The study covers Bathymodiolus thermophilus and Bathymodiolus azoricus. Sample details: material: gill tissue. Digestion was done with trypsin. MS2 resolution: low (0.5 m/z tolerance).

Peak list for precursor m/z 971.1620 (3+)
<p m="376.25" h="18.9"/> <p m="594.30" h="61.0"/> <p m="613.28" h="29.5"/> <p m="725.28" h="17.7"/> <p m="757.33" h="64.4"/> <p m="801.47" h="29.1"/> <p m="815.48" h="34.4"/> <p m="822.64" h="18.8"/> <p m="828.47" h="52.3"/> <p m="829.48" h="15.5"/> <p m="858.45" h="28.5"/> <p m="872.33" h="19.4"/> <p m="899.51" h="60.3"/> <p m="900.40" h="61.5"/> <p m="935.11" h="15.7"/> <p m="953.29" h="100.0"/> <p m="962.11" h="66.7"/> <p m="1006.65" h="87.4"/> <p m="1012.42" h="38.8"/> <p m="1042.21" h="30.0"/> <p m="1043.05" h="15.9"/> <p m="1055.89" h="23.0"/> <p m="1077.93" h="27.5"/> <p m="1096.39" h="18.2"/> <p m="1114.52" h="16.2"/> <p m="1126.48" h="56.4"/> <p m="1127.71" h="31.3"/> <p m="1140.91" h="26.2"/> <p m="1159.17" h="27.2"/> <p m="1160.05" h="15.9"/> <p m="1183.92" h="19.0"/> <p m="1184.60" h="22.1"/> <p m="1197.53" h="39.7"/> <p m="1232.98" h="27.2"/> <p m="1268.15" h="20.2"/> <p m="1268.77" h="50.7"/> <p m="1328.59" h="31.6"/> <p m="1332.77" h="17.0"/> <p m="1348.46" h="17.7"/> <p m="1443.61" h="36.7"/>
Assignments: 376.25 -> y3 | 594.30 -> y5 | 613.28 -> b6-H2O | 757.33 -> y6 | 801.47 -> b8 | 822.64 -> y15++ | 828.47 -> y7 | 829.48 -> y7 isotope | 872.33 -> a9 | 899.51 -> y8 | 900.40 -> b9 | 1006.65 -> y19++ | 1012.42 -> y9 | 1042.21 -> b21++ | 1055.89 -> y20++ | 1077.93 -> b22++ | 1126.48 -> y10 | 1140.91 -> y22++ | 1197.53 -> y11 | 1232.98 -> b24++ or y24-H2O++ | 1268.77 -> b25++ or b13 | 1328.59 -> y12 | 1443.61 -> y13
Putative IDs:
  IDTVMAGIVAPLSEADMANLAAYFATQK [secure, 99%]
PTMs: none | Formula: C129H207N31O41S2 | Precursor mass error: +4.6 ppm | Explained intensity: 65% | Neutral mass: 2910.464 Da | Order taken from the database: I1-A6, G7-I8, A10-S13, E14-A15, F24-A25, T26-K28